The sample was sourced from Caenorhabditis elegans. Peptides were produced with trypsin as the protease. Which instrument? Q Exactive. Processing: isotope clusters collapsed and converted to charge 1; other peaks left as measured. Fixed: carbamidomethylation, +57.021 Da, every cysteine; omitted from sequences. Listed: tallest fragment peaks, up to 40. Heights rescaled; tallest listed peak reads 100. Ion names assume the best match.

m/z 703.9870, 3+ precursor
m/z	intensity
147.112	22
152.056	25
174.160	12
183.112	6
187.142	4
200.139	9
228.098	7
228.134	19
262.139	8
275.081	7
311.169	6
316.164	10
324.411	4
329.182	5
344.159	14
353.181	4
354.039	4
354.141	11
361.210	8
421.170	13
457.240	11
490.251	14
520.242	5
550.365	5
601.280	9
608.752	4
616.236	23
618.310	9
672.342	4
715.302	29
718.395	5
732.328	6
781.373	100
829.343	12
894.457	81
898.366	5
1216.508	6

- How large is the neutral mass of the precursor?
  Evaluating 3 × (m/z − 1.00728) gives 2108.939 Da.

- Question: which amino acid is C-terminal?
  K (lysine).

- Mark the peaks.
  [(147.112, "y1+ +K"), (262.139, "y2+ +D"), (361.210, "y3+ +V"), (490.251, "y4+ +E"), (618.310, "y5+ +Q"), (781.373, "y6+ +Y"), (894.457, "y7+ +L"), (354.141, "b3+ +DTH"), (616.236, "b5+ +FD"), (715.302, "b6+ +V"), (829.343, "b7+ +N"), (1216.508, "b10+ +CNL"), (608.752, "b10++"), (601.280, "y5-NH3+"), (200.139, "NL-CO internal"), (228.134, "NL internal"), (275.081, "NC internal"), (421.170, "YQE internal"), (520.242, "YQEV internal")]

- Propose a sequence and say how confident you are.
  DTHFDVNCNLLYQEVDK (confidence 99%)